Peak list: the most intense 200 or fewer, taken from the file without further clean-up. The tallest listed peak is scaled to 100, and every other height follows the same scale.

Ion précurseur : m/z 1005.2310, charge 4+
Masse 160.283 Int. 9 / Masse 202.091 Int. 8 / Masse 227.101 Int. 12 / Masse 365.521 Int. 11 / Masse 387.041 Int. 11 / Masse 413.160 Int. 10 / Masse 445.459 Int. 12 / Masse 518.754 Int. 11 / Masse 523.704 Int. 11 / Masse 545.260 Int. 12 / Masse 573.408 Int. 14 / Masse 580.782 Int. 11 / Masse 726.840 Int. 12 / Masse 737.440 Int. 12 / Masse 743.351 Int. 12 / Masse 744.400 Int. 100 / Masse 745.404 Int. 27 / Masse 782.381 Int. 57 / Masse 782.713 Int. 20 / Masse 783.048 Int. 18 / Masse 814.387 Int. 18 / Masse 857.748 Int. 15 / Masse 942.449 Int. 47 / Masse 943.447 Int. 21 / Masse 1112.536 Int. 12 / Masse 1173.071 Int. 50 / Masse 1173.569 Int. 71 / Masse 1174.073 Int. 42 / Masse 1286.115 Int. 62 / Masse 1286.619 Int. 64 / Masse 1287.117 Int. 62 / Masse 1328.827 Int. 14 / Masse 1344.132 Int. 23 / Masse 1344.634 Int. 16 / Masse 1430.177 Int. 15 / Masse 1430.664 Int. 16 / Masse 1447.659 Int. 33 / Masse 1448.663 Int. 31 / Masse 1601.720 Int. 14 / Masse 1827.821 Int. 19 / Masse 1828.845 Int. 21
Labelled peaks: none
Hits: not identified

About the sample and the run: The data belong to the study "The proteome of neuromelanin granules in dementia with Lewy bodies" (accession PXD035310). Species sampled: Homo sapiens. For digestion, trypsin was used. Setup: Orbitrap Fusion Lumos, HCD.